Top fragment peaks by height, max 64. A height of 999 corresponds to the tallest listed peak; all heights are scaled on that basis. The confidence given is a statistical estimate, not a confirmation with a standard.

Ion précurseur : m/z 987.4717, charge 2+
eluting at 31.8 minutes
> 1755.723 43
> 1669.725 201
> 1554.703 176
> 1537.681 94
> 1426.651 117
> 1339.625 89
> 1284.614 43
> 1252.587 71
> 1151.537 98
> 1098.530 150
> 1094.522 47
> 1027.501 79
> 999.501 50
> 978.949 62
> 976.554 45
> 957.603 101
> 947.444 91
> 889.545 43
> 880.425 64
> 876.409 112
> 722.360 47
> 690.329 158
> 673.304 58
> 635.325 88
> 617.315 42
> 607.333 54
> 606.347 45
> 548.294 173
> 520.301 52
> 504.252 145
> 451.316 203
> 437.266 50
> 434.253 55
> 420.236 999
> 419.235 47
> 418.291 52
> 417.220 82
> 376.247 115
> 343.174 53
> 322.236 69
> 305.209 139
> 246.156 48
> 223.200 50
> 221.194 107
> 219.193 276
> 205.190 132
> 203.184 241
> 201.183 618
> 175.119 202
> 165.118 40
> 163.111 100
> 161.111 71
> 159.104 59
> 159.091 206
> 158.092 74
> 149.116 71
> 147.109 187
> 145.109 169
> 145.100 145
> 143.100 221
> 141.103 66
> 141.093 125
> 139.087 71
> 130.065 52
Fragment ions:
* 420.236 = b1
* 159.091 = Imm-W
* 175.119 = y1
* 1554.703 = y14
* 548.294 = b2
* 690.329 = y6
* 1098.530 = b8
* 504.252 = y5
* 1426.651 = y13
* 876.409 = y7
* 1151.537 = y10
* 1537.681 = y14-NH3
* 947.444 = y8
* 1339.625 = y12
* 635.325 = b3
* 417.220 = y4
* 1027.501 = b7
* 158.092 = y1-NH3
* 1252.587 = y11
* 880.425 = b6
* 978.949 = p-NH3(2+)
* 673.304 = y6-NH3
* 607.333 = a3
* 343.174 = y3-NH3
* 520.301 = a2
* 999.501 = a7
* 246.156 = y2
* 1094.522 = y9
* 722.360 = b4
* 1284.614 = b9
* 617.315 = b3-H2O
Proposed peptide: [iTRAQ8plex]-DQSSTGFAWWSGNAR
Certainty: 99%
Molecular formula: C80[13C]7H124N25[15N]O27
Cleavages seen: 13 of 14
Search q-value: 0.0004
From protein: Photosystem II CP43 reaction center protein (psbC, B0JR68)
Taxon: Microcystis aeruginosa
Observed mass: 1972.929 Da

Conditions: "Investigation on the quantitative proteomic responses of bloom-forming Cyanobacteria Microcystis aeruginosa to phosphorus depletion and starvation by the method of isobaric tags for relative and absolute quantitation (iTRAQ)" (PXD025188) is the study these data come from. Species of origin: Microcystis aeruginosa. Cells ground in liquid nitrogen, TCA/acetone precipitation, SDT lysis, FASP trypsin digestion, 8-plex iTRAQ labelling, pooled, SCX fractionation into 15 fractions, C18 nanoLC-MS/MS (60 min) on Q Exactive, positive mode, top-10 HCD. Sample conditions: strain: FACHB-905; material: cells; medium: BG-11 with varied phosphorus; time: 7 days; mixed conditions: phosphorus 5.4 mg/L (2 replicates), 0.054 mg/L (3 replicates), 0 mg/L (3 replicates); fraction: SCX fraction 5. Proteins were digested with trypsin. Instrument = Q Exactive HF; fragmentation = HCD.